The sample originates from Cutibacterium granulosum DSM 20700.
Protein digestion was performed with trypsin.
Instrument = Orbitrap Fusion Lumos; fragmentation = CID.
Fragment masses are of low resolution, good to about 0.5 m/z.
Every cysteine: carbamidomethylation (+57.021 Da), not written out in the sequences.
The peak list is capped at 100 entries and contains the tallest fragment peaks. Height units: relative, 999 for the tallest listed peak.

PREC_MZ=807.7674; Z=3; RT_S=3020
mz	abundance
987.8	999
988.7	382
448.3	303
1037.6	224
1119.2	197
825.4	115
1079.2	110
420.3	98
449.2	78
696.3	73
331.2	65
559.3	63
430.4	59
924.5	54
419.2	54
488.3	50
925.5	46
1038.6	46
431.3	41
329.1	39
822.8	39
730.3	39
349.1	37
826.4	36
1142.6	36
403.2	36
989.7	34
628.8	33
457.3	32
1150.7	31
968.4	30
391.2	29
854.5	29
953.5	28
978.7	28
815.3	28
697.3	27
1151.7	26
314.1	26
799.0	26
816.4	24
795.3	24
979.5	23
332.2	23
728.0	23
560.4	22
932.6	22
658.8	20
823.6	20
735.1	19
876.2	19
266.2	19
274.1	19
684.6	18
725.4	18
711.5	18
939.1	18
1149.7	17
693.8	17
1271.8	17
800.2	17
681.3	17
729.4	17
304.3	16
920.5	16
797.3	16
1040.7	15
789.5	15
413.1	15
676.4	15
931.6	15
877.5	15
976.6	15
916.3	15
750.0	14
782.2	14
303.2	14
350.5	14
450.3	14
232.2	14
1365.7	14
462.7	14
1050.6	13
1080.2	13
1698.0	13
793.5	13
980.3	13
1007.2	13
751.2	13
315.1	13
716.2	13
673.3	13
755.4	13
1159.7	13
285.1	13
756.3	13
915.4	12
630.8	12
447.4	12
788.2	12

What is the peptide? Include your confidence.
GKYVPQEEINLLLVEHAQQGR
Confidence: confident, 99%
Other contenders: nothing close

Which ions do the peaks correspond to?
331.2 b3-H2O, 420.3 a4, 430.4 b4-H2O, 448.3 b4, 449.2 b4 isotope, 488.3 y4, 559.3 y5, 560.4 y5 isotope, 696.3 y6, 697.3 y6 isotope, 799.0 b14++, 825.4 y7, 826.4 y7 isotope, 854.5 b15-H2O++, 924.5 y8, 978.7 y17-H2O++, 987.8 y17++, 1037.6 y9, 1038.6 y9 isotope, 1150.7 y10, 1151.7 y10 isotope

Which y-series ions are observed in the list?
y4, y5, y6, y7, y8, y9, y10 and y17.